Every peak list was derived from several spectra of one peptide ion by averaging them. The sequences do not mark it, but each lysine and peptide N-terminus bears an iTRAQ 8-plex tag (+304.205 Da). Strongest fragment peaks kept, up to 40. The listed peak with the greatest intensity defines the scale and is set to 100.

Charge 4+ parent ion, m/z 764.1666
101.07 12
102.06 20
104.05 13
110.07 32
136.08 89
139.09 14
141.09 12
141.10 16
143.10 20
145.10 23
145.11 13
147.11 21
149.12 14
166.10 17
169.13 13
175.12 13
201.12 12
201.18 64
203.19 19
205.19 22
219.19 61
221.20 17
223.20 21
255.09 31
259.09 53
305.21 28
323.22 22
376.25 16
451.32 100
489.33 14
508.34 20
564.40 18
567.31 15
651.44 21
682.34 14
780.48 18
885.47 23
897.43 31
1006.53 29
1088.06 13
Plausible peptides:
#1 FDDTNPVKEDIEYVESIK (secure)
Modifications: only the fixed ones
Molecular formula: C116[13C]21H217N30[15N]3O44
Calculated monoisotopic mass: 3052.6373 Da
Share of listed intensity explained: 41%
Source protein: Glutamine--tRNA ligase (glnS, P00962)
Species: Escherichia coli
Interpreted peaks:
Imm-E: 102.06
Imm-Y: 136.08
whole tag: 305.21
y1: 451.32
y2: 564.40
b2: 567.31
y3: 651.44
b3: 682.34
y4: 780.48
b10^2+: 885.47
b5: 897.43
b12^2+: 1006.53
b13^2+: 1088.06

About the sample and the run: Sample: Escherichia coli. Fragment ions were generated by HCD.